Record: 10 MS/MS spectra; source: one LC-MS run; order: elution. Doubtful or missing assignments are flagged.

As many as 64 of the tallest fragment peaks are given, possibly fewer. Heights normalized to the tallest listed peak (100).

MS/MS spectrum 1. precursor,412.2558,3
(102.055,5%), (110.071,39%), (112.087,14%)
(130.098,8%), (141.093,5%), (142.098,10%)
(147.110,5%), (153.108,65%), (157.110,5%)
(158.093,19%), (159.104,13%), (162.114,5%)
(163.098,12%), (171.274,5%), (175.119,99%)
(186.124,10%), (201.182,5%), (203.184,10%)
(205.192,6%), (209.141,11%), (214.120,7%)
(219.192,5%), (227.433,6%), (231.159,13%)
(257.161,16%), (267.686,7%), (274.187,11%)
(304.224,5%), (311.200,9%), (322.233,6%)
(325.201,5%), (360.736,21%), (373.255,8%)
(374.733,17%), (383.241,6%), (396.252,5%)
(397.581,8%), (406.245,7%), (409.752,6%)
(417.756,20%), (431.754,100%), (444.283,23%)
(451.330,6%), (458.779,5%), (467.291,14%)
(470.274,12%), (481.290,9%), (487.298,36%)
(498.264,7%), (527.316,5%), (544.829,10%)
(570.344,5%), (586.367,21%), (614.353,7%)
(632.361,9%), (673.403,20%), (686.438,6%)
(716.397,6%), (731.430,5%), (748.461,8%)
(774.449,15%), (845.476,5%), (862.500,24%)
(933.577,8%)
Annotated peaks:
| m/z | ion |
|---|---|
| 175.119 | y1 |
| 274.187 | y2 |
| 373.255 | y3 |
| 774.449 | y7 |
| 862.500 | b6 |
| 431.754 | b6++ |
| 481.290 | b7++ |
| 157.110 | y1-H2O |
| 158.093 | y1-NH3 |
| 257.161 | y2-NH3 |
| 845.476 | b6-NH3 |
| 406.245 | precursor-H2O+++ |
| 112.087 | R-NH3 immonium |
Rank 1: [+304.2054]-VGRTSGVVR
Probability: 0.35

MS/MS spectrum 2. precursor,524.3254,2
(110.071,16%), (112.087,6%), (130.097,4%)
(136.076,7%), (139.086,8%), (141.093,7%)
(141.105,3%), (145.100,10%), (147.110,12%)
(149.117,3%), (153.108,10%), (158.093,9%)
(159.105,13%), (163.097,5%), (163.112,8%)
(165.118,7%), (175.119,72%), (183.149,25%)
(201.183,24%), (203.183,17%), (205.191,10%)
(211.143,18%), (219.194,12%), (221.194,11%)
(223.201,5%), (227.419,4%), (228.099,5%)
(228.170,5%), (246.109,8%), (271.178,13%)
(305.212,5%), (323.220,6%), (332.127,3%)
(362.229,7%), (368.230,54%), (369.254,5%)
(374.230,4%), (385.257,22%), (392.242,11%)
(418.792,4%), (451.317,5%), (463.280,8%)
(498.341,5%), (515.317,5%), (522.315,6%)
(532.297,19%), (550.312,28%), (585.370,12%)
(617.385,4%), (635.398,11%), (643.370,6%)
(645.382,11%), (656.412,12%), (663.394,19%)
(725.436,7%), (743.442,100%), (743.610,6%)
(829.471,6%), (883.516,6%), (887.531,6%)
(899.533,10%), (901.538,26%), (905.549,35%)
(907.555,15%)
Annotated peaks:
| m/z | ion |
|---|---|
| 175.119 | y1 |
| 385.257 | y3 |
| 498.341 | y4 |
| 585.370 | y5 |
| 656.412 | y6 |
| 392.242 | b1 |
| 463.280 | b2 |
| 550.312 | b3 |
| 663.394 | b4 |
| 158.093 | y1-NH3 |
| 271.178 | y2-NH3 |
| 368.230 | y3-NH3 |
| 532.297 | b3-H2O |
| 645.382 | b4-H2O |
| 522.315 | a3 |
| 635.398 | a4 |
| 515.317 | precursor-H2O++ |
| 112.087 | R-NH3 immonium |
| 305.212 | tag ion |
Rank 1: [+304.2054]-SASLPIR
Probability: 0.55
Next best: [+304.2054]-SASLPLR (prob. 0.10)
Leucine and isoleucine cannot be told apart here.

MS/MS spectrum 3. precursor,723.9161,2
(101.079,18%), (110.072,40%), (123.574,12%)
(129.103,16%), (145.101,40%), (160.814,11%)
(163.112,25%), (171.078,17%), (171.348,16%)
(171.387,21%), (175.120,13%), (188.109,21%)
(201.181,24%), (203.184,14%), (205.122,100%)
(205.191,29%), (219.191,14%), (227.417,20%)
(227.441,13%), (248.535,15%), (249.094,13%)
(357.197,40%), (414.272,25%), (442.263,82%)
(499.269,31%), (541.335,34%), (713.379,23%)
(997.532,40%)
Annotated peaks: none made
Rank 1: none found

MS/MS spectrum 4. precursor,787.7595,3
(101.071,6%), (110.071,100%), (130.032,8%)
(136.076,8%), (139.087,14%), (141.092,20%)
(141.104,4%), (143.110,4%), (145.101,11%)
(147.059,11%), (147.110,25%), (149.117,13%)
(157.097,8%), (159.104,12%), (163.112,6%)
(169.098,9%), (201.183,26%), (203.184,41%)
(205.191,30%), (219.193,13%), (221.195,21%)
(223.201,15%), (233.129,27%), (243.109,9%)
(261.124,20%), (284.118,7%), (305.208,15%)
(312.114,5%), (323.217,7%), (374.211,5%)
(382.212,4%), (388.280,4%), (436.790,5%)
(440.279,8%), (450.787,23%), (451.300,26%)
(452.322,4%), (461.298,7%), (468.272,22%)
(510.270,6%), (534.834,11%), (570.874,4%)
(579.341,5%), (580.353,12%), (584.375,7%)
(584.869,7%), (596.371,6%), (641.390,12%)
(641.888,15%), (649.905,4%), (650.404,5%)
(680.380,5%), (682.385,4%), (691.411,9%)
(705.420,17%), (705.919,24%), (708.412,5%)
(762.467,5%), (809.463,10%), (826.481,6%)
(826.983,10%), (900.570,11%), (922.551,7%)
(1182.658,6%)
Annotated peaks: none made
Rank 1: unknown

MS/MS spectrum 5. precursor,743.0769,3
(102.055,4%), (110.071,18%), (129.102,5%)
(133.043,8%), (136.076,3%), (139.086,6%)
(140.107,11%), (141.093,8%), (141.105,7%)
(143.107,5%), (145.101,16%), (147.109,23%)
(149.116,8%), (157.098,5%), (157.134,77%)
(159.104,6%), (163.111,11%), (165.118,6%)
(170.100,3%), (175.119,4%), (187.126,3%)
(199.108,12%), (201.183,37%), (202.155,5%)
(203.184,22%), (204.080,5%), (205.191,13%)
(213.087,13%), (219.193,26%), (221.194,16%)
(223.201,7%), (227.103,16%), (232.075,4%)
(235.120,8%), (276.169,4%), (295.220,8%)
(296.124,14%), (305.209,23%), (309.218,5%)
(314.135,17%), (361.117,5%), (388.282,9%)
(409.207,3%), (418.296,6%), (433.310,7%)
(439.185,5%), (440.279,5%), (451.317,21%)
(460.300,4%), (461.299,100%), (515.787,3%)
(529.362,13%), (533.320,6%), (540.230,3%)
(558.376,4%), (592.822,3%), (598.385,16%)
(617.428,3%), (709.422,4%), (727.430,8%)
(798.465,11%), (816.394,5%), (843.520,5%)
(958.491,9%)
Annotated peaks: none made
Rank 1: none found

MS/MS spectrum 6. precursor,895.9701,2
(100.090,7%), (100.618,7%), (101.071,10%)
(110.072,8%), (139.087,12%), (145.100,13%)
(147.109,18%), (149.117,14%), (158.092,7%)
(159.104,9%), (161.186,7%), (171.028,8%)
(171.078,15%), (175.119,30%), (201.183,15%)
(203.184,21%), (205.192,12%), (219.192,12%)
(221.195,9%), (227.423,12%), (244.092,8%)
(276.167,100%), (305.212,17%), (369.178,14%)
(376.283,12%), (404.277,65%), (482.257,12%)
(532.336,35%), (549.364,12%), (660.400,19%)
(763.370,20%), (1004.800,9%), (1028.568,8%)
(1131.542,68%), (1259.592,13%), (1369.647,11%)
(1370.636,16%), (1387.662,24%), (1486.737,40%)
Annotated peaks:
| m/z | ion |
|---|---|
| 175.119 | y1 |
| 276.167 | y2 |
| 763.370 | y6 |
| 1131.542 | y10 |
| 1259.592 | y11 |
| 1387.662 | y12 |
| 404.277 | b1 |
| 532.336 | b2 |
| 660.400 | b3 |
| 1028.568 | b7 |
| 158.092 | y1-NH3 |
| 1369.647 | y12-H2O |
| 1370.636 | y12-NH3 |
| 376.283 | a1 |
| 244.092 | internal QD |
| 369.178 | internal PAAE |
| 482.257 | internal PAAEL |
| 101.071 | Q immonium |
| 305.212 | tag ion |
Rank 1: [+304.2054]-VQQPAAELMQDTR
Probability: 0.95
Calculated mass: 1789.9299 Da | Residues whose order the peaks leave open: P4-E7, L8-D11

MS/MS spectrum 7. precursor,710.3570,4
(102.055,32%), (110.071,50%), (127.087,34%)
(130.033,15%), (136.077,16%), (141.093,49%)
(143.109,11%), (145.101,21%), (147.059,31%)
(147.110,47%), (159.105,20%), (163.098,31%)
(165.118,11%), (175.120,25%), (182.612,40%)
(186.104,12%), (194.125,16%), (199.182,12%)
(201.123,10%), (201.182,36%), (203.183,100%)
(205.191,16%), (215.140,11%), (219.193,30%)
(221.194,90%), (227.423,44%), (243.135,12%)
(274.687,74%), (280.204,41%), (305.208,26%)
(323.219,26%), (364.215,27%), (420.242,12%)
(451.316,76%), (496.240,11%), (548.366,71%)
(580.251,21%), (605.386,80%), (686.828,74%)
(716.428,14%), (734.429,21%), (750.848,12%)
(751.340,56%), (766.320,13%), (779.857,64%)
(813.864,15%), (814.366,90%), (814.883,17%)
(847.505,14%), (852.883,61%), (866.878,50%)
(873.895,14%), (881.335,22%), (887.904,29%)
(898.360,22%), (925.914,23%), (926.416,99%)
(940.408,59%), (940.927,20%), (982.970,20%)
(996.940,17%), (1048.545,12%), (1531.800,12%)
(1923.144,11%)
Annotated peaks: none made
Rank 1: no peptide assigned

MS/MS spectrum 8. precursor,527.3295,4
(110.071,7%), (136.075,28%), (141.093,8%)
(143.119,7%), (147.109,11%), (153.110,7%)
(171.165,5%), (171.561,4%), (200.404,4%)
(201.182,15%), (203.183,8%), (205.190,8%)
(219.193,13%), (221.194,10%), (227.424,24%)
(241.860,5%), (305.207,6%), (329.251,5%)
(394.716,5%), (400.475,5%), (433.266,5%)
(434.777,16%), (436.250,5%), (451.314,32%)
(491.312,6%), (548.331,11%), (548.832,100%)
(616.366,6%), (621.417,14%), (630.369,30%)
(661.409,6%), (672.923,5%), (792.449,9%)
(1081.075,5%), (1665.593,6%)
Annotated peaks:
| m/z | ion |
|---|---|
| 451.314 | y1 |
| 621.417 | y3 |
| 436.250 | b1 |
| 434.777 | b2++ |
| 548.832 | b4++ |
| 630.369 | b5++ |
| 661.409 | internal K[+304.2054]LD |
| 136.075 | Y immonium |
Rank 1: [+304.2054]-MK[+304.2054]LDYILGLK[+304.2054]
Probability: 0.85
Calculated mass: 2105.3050 Da | Residues whose order the peaks leave open: L3-D4, G8-L9

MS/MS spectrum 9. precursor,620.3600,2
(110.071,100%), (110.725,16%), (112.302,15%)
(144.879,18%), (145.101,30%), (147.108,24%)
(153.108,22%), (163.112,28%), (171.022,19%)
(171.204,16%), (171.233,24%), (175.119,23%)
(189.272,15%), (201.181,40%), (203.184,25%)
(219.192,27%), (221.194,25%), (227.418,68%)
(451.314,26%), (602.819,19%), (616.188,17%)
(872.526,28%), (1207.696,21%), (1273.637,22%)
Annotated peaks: none made
Rank 1: not identified

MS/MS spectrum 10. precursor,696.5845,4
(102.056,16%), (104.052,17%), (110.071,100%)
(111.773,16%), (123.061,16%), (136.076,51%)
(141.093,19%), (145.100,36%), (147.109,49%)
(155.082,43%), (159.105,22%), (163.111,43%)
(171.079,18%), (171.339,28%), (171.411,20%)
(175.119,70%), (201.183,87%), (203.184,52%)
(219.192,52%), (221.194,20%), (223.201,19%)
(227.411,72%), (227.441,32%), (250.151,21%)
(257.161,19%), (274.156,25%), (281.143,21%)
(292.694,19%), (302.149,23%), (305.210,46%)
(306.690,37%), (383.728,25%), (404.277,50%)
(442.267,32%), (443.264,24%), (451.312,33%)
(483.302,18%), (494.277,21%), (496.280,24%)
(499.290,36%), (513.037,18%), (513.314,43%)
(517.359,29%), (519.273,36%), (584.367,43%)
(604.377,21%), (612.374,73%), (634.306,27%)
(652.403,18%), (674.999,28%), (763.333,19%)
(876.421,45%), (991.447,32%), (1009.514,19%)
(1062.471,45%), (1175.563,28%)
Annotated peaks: none made
Rank 1: unassigned

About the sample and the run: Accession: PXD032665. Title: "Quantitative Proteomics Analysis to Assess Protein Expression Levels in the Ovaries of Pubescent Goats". The sample under study is from Capra hircus. Sample conditions: strain: Anhui white goat; material: ovary; itraq mix: prepubertal and pubertal ovaries. Proteins were digested with trypsin. Spectra were acquired on Q Exactive HF.